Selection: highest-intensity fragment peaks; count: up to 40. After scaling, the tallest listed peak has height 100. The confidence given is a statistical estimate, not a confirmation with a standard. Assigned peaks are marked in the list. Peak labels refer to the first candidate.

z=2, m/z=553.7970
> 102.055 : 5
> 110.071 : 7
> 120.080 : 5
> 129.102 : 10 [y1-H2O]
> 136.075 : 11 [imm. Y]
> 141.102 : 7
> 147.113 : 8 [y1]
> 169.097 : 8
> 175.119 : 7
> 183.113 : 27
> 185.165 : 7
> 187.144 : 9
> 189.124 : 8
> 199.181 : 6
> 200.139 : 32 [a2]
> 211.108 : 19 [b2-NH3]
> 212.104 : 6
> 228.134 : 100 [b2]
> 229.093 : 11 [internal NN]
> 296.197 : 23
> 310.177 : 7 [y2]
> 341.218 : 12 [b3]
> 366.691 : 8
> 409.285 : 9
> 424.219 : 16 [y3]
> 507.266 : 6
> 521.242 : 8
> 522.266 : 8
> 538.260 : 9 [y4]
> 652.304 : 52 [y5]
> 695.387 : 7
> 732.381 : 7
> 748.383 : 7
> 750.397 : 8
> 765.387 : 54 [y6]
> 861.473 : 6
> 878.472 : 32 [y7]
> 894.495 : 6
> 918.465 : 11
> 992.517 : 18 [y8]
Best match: LNILNNNYK as its M+1 isotope
Probability: 0.90
Intensity explained: 64%
Bond coverage: 8 of 8
Protein: Apolipoprotein L1 (APOL1, O14791)
Measured neutral mass: 1105.579 Da (M+1 peak)

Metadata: The sample comes from Homo sapiens. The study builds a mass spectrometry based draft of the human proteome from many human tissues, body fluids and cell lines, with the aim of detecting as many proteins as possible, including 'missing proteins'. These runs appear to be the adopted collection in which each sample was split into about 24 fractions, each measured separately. Peptides were produced with trypsin as the protease. Fragmentation mode: HCD.